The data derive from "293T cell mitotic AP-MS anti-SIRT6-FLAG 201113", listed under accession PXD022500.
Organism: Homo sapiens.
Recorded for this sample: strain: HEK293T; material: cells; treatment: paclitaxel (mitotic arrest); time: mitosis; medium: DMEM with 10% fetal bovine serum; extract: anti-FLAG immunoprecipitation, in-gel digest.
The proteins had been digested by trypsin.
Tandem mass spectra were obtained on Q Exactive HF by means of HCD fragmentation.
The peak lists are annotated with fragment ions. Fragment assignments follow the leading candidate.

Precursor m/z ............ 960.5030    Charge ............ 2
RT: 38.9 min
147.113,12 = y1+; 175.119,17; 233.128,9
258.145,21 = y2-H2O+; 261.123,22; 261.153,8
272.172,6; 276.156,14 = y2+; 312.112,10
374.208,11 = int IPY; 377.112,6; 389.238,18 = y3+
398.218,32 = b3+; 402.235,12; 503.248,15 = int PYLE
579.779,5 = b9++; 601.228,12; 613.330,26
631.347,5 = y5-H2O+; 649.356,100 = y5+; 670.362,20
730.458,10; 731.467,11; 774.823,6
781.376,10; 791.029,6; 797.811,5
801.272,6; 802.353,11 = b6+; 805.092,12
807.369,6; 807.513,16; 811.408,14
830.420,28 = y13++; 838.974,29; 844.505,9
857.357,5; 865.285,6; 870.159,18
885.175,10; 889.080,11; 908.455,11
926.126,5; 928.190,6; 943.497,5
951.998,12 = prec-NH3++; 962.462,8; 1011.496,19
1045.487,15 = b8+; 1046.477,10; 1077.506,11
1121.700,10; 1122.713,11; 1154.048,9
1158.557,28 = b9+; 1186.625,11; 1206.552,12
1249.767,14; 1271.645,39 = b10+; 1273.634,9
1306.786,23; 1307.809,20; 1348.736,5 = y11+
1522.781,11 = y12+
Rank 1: FLHC(+71.04)TEKDLIPYLEK (0.90)
Modified residues: propionamide on C4; Formula: C89H138N20O25S; Theoretical neutral mass: 1918.9863 Da; Error: +2.7 ppm; Explained intensity: 42%; Bond coverage: 10 of 14; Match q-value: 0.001; Protein match: U5 small nuclear ribonucleoprotein 200 kDa helicase (SNRNP200, O75643); Organism: Homo sapiens; Neutral mass: 1918.991 Da